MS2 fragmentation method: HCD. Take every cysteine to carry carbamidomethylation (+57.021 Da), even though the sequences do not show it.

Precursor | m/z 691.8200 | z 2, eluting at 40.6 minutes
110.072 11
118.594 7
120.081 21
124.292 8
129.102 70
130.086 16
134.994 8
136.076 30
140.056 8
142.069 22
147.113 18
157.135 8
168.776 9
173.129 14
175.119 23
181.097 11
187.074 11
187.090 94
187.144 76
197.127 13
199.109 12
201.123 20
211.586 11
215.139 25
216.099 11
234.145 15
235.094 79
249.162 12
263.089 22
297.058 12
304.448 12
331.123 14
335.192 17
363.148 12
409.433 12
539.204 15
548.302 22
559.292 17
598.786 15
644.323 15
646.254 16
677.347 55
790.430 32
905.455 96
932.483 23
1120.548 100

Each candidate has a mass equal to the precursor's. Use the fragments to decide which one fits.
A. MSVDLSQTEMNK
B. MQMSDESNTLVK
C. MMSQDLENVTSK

Pick C, MMSQDLENVTSK.

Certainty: 0.99
Matched peaks:
129.102	y1-18
130.086	y1-17
147.113	y1
173.129	int(VT-28)
201.123	int(VT)
216.099	int(SQ)
234.145	y2
235.094	a2
263.089	b2
331.123	int(SQD)
335.192	y3
548.302	y5
677.347	y6
790.430	y7
905.455	y8
1120.548	y10